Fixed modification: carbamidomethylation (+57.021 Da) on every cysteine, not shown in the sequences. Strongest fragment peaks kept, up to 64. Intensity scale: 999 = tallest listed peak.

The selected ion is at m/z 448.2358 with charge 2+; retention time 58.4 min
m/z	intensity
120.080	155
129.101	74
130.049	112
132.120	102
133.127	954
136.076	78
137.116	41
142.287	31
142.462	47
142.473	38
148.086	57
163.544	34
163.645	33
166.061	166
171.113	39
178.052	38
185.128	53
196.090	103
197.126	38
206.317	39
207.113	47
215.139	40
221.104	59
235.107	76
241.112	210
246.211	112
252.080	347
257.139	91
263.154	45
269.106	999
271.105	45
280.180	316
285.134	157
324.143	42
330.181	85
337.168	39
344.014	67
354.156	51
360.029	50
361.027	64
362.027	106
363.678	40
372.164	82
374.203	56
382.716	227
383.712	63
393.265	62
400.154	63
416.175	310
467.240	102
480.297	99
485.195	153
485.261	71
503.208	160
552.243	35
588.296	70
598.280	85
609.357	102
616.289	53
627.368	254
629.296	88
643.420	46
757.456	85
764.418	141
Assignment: MHFSLK[+4.0251]E
Probability: 0.99
Modified residues: a SILAC label on K6
Chemical formula: C40H58[2H]4N10O11S
Share of listed intensity explained: 55%
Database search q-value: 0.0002
Source protein: General transcription factor IIF subunit 1 (GTF2F1, P35269)
Organism: Homo sapiens
Residues whose order the peaks leave open: K6-E7
Fragment matches: 120.080 (Imm-F) | 130.049 (y1-18) | 207.113 (internal FS-28) | 235.107 (internal FS) | 241.112 (a2) | 246.211 (internal LK[+4.0251]) | 257.139 (internal HF-28) | 263.154 (y2-17) | 269.106 (b2) | 280.180 (y2) | 285.134 (internal HF) | 354.156 (internal HFS-18) | 372.164 (internal HFS) | 374.203 (y6-17^2) | 382.716 (y6^2) | 393.265 (y3) | 416.175 (b3) | 480.297 (y4) | 485.195 (b4-18) | 503.208 (b4) | 588.296 (a5) | 598.280 (b5-18) | 609.357 (y5-18) | 616.289 (b5) | 627.368 (y5) | 764.418 (y6)

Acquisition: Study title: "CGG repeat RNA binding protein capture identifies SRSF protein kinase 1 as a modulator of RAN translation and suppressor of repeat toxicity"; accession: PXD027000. Organism(s): Homo sapiens. Sample conditions: strain: HEK293T; material: cells; extract: FLAG pull-down of PP7-tagged RNA. Peptides were generated by digestion with trypsin. Instrument used: Orbitrap Fusion. Fragmentation used: HCD.